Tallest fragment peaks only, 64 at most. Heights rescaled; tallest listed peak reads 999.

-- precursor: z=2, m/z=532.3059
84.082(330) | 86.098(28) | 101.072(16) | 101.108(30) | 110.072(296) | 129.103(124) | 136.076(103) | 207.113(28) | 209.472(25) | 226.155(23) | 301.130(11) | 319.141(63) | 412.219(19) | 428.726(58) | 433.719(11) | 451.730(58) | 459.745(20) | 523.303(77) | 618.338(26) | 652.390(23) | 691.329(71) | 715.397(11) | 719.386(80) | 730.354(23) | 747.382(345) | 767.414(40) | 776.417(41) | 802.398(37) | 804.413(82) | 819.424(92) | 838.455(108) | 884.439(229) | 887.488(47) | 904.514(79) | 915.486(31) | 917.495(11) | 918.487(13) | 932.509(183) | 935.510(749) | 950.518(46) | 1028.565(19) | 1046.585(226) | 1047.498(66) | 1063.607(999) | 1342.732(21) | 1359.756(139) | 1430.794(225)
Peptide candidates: {"KPADRHNLL": "confident, 99%"}
Modifications: none
Monoisotopic mass: 1062.5934 Da
Bonds covered: 6 of 8
Protein: Endoplasmic reticulum mannosyl-oligosaccharide 1,2-alpha-mannosidase (MAN1B1, Q9UKM7)
Neutral mass: 1062.597 Da
Order taken from the database: R5-N7
Fragment matches:
  84.082 K-NH3 immonium
  86.098 L/I immonium
  101.108 a1+
  110.072 H immonium
  226.155 b2+
  412.219 b4+
  459.745 y8-NH3++
  523.303 precursor-H2O++
  652.390 y5+
  691.329 internal-PADRHN
  767.414 y6+
  802.398 b7-NH3+
  819.424 b7+
  838.455 y7+
  904.514 a8+
  915.486 b8-NH3+
  917.495 y8-H2O+
  918.487 y8-NH3+
  932.509 b8+
  935.510 y8+
  1063.607 precursor+

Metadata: Origin (species): Homo sapiens. Recorded for this sample: material: lung tumor tissue; clinical group: non-small cell lung carcinoma; extract: MHC class I immunoprecipitation (W6/32), eluted peptides. Which protease was used? None; the peptides were measured undigested. MS instrument: orbitrap.